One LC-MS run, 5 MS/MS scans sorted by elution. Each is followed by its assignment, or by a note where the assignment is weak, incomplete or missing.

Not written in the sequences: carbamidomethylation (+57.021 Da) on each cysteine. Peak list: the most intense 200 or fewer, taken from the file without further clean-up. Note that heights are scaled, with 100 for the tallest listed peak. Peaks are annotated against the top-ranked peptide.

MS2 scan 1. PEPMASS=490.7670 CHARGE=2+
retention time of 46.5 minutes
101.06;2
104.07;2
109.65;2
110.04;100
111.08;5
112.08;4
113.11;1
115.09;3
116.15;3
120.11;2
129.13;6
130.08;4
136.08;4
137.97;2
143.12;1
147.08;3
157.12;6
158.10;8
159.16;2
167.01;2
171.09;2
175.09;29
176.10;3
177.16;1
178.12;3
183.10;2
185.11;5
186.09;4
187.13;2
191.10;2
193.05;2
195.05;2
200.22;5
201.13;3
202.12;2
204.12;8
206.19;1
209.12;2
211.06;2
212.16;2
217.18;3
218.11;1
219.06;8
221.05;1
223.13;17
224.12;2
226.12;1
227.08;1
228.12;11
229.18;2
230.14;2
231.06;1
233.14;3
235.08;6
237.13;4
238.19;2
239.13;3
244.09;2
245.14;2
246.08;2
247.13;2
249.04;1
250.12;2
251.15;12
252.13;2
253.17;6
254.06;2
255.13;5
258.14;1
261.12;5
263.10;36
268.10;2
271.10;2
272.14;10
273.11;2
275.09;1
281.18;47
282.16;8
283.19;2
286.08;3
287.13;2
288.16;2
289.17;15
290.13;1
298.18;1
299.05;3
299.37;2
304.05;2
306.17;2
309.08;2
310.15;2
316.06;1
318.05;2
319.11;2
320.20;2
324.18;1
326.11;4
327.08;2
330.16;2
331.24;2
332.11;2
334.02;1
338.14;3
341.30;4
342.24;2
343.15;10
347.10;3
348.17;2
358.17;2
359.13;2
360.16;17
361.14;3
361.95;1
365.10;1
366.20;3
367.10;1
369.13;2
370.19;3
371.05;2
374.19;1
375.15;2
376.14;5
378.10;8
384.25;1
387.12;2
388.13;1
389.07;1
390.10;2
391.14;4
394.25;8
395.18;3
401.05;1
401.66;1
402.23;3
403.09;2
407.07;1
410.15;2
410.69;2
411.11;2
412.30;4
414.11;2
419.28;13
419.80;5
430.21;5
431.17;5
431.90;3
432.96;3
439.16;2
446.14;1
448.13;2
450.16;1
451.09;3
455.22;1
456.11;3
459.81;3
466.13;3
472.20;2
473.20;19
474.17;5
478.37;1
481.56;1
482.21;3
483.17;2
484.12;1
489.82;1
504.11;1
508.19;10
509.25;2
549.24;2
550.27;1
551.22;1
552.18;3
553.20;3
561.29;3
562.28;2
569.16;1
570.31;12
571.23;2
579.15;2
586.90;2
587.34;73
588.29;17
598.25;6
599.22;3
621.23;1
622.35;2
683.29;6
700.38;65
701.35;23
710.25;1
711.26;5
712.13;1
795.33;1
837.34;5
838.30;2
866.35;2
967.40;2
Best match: unassigned

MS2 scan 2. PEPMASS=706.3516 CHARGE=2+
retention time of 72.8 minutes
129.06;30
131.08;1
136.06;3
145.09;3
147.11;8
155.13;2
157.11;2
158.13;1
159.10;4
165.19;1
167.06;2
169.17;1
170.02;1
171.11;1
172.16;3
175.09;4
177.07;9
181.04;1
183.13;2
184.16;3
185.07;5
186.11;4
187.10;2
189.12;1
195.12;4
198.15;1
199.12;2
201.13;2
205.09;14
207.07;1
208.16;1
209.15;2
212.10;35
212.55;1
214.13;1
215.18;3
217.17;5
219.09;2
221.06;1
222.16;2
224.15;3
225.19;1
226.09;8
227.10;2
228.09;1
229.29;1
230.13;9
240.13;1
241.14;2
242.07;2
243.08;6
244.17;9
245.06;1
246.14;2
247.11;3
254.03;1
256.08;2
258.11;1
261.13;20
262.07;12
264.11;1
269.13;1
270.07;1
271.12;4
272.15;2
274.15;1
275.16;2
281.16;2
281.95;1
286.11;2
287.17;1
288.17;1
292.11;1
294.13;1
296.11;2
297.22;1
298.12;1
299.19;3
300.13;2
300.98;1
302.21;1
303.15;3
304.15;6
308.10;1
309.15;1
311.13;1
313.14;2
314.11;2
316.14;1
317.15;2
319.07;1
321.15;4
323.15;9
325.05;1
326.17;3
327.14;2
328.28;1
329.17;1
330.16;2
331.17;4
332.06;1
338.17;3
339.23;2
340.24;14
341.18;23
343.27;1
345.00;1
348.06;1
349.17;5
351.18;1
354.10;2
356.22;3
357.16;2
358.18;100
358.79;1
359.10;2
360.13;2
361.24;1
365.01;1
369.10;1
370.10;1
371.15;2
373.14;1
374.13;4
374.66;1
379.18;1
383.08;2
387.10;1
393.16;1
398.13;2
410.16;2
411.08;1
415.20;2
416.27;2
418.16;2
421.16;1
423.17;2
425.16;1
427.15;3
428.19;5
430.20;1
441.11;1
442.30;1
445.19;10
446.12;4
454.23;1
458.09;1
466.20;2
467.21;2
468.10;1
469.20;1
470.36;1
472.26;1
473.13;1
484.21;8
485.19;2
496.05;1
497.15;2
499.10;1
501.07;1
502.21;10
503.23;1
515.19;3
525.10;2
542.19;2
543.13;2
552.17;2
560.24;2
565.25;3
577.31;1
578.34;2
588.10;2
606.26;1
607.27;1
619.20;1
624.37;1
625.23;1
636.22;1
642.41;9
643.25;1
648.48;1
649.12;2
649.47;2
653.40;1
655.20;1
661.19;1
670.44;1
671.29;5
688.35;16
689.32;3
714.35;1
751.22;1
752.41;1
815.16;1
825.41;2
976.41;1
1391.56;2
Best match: not identified

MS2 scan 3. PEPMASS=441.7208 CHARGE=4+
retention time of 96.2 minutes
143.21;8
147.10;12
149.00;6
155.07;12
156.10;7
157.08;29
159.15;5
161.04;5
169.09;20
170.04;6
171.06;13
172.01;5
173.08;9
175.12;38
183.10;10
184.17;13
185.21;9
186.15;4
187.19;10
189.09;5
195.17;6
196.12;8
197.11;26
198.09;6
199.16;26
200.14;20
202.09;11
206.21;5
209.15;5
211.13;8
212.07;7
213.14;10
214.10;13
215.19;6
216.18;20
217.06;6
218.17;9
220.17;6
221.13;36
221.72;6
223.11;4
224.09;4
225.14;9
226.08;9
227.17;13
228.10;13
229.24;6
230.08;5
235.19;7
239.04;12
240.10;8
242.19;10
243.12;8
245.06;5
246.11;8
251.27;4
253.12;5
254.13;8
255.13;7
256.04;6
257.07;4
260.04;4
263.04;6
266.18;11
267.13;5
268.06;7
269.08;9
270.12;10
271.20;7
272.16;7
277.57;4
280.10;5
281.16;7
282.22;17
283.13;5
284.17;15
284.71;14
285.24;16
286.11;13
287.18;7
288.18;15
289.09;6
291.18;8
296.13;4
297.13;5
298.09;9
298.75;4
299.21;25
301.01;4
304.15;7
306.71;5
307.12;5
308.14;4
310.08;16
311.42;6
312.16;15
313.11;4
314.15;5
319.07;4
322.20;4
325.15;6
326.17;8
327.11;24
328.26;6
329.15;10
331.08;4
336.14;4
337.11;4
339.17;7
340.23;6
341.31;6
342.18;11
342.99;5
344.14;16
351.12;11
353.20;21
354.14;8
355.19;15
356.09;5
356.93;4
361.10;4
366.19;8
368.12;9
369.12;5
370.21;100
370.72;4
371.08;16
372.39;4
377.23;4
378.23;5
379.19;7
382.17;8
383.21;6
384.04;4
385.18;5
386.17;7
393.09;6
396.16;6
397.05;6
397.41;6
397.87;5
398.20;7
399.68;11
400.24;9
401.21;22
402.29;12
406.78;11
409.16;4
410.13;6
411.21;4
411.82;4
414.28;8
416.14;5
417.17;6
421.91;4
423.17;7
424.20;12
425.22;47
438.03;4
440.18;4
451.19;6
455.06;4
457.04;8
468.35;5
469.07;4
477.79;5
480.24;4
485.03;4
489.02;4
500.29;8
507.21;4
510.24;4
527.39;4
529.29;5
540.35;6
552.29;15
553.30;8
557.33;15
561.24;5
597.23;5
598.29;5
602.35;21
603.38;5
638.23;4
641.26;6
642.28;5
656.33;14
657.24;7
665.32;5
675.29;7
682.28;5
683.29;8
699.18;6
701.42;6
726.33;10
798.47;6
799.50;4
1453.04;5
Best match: unidentified

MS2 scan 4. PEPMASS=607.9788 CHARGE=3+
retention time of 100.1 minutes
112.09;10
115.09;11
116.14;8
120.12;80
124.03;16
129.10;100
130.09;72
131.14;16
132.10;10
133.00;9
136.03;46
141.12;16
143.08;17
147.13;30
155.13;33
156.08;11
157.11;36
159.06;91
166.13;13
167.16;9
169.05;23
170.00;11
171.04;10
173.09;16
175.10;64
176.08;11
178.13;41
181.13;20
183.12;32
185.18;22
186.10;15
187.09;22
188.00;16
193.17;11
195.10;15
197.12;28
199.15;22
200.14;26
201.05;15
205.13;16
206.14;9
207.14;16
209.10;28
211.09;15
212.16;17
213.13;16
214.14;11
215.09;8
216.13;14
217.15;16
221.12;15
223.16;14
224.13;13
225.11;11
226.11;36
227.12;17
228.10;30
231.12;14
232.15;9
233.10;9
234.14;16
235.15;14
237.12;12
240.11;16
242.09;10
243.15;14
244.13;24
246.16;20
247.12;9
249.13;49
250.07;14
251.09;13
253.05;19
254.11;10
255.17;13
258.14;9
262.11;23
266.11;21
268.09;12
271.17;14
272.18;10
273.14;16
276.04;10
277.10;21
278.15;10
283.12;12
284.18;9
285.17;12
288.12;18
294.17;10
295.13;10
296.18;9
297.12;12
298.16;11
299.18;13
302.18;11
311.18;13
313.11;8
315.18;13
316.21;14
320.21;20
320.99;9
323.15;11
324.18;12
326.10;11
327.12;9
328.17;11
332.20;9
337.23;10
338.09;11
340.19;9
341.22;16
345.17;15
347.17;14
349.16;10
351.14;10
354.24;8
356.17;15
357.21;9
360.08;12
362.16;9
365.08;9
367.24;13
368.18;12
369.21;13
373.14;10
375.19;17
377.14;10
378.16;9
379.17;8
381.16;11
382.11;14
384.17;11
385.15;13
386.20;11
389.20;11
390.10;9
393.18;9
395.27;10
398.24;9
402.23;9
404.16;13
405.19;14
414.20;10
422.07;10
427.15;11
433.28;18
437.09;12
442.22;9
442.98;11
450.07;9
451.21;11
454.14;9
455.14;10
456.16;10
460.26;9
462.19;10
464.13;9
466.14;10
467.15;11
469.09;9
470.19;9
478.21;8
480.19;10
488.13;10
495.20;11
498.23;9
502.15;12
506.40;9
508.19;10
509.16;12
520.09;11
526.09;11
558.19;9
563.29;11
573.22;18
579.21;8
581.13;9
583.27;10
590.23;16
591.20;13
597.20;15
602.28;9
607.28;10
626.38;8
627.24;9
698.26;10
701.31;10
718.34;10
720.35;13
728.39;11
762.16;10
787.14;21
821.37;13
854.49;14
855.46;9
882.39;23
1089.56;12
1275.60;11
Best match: unidentified

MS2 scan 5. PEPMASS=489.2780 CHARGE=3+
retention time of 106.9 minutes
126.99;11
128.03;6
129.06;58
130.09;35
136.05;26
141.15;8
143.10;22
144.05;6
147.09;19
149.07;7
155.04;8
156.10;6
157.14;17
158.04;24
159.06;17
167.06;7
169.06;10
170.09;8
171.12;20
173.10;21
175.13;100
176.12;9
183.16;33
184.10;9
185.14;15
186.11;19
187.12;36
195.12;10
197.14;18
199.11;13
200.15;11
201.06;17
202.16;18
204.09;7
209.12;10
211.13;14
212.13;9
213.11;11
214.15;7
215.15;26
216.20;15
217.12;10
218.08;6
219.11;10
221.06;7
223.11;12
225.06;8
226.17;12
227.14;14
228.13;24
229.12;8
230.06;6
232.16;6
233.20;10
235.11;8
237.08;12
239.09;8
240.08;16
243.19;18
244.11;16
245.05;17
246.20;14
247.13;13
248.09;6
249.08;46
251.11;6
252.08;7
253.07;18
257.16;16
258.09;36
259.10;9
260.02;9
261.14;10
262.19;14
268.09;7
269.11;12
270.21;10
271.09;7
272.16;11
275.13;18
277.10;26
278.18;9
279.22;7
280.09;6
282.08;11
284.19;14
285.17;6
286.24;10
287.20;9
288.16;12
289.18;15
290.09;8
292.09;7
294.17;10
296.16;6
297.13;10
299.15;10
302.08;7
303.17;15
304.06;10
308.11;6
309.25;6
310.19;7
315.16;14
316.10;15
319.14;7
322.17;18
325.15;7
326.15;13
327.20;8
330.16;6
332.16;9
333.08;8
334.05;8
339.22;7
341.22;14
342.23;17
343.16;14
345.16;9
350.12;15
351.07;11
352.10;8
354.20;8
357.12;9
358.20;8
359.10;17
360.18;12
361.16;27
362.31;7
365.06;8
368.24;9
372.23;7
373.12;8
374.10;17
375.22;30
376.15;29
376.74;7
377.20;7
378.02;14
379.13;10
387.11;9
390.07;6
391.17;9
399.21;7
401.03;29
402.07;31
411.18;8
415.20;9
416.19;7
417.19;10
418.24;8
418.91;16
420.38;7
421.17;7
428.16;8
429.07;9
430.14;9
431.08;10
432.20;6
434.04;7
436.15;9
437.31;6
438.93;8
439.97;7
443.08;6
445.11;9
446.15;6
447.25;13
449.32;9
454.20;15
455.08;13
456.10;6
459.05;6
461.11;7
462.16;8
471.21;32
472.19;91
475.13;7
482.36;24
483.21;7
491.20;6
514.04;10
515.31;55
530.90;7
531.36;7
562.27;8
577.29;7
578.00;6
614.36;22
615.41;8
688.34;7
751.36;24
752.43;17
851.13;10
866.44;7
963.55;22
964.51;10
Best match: unknown

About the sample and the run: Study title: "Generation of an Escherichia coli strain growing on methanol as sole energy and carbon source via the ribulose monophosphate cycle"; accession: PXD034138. Source species: Escherichia coli. The study compares the proteome of an ancestral methanol-dependent Escherichia coli strain (BW25113 ΔfrmA ΔtpiA expressing mdh, hps and phi) grown on methanol plus pyruvate with that of an evolved synthetic methylotroph grown on methanol alone. Five biological replicate cultures per strain were harvested at mid-exponential phase and analysed by label-free proteomics. Conditions of this sample: material: cells. enzyme=trypsin. Acquisition instrument: Orbitrap Fusion Lumos. Low-resolution MS/MS; allow 0.5 m/z on fragment masses.